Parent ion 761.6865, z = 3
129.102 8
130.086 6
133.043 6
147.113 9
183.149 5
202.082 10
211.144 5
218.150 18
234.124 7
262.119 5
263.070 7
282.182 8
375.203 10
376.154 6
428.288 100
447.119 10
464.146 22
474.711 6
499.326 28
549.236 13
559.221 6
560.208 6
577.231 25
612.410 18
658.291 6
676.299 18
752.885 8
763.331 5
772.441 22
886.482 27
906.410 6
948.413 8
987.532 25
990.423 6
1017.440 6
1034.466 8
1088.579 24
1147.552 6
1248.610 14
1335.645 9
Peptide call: SNM(+15.99)DIVSNASC(+57.02)TTNC(+57.02)LAPLAK
Confidence: 99%
Modified residues: oxidation on M3, carbamidomethylation on C11 and carbamidomethylation on C15
Chemical formula: C91H155N27O35S3
Explained intensity: 89%
Bond coverage: 16 of 20
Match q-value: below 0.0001
Source protein: Glyceraldehyde-3-phosphate dehydrogenase (KIW84_010293, A0A9D5BDK3)
Location: 223-243
Observed mass: 2282.038 Da
Ions assigned:
428.29: y4
499.33: y5
886.48: y8
577.23: b5
987.53: y9
1088.58: y10
464.15: b4
772.44: y7
218.15: y2
612.41: y6
676.30: b6
1248.61: y11
549.24: a5
447.12: b4-NH3
202.08: b2
1335.65: y12
147.11: y1
129.10: y1-H2O
282.18: int(LAP)
948.41: b9
263.07: int(M(+15.99)D)
130.09: y1-NH3
376.15: int(M(+15.99)DI)
1017.44: b10-H2O
658.29: b6-H2O
559.22: b5-H2O
133.04: immonium C(cam)
560.21: b5-NH3
763.33: b7
183.15: int(PL-CO)
211.14: int(PL)

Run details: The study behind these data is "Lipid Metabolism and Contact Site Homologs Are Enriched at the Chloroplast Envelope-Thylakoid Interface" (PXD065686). Derived from Lathyrus oleraceus. The sample: material: chloroplast membrane fraction; extract: sucrose gradient membrane fraction, in-gel tryptic digest. The proteins were cleaved with trypsin. Data were collected on Orbitrap Eclipse.